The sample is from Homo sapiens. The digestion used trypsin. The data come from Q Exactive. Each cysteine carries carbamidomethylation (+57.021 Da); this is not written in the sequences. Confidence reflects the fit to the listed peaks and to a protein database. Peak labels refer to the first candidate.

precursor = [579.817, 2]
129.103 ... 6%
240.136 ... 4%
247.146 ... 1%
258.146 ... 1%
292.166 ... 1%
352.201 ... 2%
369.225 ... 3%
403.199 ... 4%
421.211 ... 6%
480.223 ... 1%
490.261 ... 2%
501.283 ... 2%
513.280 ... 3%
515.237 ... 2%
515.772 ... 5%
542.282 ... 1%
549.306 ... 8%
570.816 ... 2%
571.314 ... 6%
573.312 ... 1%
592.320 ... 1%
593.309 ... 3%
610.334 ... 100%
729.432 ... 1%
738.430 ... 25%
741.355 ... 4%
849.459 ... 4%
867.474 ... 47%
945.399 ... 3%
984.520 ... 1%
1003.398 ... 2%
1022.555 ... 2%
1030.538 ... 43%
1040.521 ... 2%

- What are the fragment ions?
  369.225 (y3), 513.280 (y5), 610.334 (y6), 738.430 (y7), 867.474 (y8), 1030.538 (y9), 515.772 (y9^2), 292.166 (b2), 421.211 (b3), 549.306 (b4), 984.520 (b9), 352.201 (y3-NH3), 592.320 (y6-H2O), 593.309 (y6-NH3), 849.459 (y8-H2O), 403.199 (b3-H2O), 570.816 (parent-H2O^2), 240.136 (EK-H2O internal), 258.146 (EK internal)

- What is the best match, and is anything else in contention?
  KYEKPGSPPR
Match confidence: 0.99

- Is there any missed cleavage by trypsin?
  The enzyme failed to cut after K1, giving a count of 1.

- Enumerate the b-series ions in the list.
  b2, b3, b4 and b9.